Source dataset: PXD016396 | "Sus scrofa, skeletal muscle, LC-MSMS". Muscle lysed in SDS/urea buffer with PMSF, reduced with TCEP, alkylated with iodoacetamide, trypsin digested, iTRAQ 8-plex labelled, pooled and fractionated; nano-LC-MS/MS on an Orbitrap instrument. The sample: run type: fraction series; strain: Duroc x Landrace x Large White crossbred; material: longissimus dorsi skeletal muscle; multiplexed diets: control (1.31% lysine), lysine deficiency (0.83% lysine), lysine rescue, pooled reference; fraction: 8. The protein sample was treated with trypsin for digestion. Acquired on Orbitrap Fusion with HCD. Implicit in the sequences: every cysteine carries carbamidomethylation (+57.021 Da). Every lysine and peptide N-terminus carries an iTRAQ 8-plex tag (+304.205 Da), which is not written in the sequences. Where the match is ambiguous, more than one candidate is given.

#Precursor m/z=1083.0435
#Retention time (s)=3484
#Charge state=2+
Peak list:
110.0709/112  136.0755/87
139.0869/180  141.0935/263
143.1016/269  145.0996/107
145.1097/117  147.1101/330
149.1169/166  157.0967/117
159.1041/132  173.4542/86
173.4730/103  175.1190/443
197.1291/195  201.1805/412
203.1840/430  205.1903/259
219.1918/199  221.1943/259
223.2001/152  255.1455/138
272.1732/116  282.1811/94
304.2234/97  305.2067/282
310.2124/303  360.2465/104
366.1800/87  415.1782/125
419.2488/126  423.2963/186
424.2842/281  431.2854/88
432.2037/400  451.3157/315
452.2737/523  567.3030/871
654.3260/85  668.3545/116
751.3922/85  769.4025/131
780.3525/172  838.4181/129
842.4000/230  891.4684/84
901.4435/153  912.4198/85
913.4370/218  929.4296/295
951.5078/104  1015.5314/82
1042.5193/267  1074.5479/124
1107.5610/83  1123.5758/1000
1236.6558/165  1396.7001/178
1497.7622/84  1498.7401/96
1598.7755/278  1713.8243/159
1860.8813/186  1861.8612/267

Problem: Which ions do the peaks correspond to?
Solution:
y1 175.1190
y5 654.3260
y7 842.4000
y8 913.4370
y10 1123.5758
y11 1236.6558
y12 1396.7001
y13 1497.7622
y14 1598.7755
y15 1713.8243
b1 452.2737
b2 567.3030
b3 668.3545
b4 769.4025
b5 929.4296
b6 1042.5193
b4-H2O 751.3922
a1 424.2842
a5 901.4435
prec-NH3(2+) 1074.5479
internal-PLA 282.1811
Y immonium 136.0755

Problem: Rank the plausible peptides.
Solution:
  FDTTCLPLASTTQYSR - 0.99